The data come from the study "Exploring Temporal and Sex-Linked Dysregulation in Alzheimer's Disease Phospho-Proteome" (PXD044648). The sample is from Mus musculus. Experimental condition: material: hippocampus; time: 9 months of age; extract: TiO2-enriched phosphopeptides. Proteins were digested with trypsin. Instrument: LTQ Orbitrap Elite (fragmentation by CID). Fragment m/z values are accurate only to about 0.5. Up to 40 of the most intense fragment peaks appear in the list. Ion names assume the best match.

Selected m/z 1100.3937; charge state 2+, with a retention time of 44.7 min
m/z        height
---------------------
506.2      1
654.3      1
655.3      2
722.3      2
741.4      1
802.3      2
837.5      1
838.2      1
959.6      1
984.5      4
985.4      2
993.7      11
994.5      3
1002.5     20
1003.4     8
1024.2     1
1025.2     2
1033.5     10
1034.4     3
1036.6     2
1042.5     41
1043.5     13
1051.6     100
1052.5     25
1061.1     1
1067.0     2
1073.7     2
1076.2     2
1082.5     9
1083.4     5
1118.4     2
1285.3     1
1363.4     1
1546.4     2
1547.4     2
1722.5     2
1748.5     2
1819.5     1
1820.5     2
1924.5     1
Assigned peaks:
  506.2 y4
  722.3 y6 +SE
  1748.5 y16
  1082.5 b11
  1820.5 y18-98
  984.5 b11-98
  1051.6 precursor-98^2
  985.4 b11-98 isotope
  1083.4 b11 isotope
Sequence: APLVASDSSSS(ph)GGS(ph)DSEDDEK
ID confidence: weak
Next best: APLVASDSS(ph)SSGGS(ph)DSEDDEK [very weak]; APLVASDSSS(ph)SGGS(ph)DSEDDEK [very weak]
From protein: Serine/threonine-protein phosphatase 6 regulatory subunit 2 (Ppp6r2, Q8R3Q2)
Protein positions: 783-803
Taxon: Mus musculus
Observed mass: 2198.773 Da